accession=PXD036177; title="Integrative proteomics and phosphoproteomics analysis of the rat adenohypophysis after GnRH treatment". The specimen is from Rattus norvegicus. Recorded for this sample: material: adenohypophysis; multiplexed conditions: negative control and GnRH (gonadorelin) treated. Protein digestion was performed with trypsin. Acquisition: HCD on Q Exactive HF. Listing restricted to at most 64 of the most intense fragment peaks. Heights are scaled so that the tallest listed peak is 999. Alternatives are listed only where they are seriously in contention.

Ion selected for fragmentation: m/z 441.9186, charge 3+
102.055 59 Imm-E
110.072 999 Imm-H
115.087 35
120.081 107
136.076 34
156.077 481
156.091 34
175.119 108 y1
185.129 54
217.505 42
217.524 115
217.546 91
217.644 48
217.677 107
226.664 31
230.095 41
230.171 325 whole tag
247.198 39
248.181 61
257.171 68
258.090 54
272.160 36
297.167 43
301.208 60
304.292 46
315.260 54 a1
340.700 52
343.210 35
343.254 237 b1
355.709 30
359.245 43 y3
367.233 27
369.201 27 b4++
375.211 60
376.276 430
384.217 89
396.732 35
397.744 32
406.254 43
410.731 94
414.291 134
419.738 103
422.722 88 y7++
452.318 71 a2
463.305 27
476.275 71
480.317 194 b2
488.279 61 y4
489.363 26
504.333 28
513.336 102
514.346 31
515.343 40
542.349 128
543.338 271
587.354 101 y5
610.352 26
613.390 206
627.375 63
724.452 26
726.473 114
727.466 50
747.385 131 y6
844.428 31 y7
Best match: [+229.1629]-LHPC[+57.0215]VEAIR, 99%
Molecular formula: C55[13C]4H99N16[15N]O15S; Calculated monoisotopic mass: 1322.7332 Da; Precursor mass error: +0.6 ppm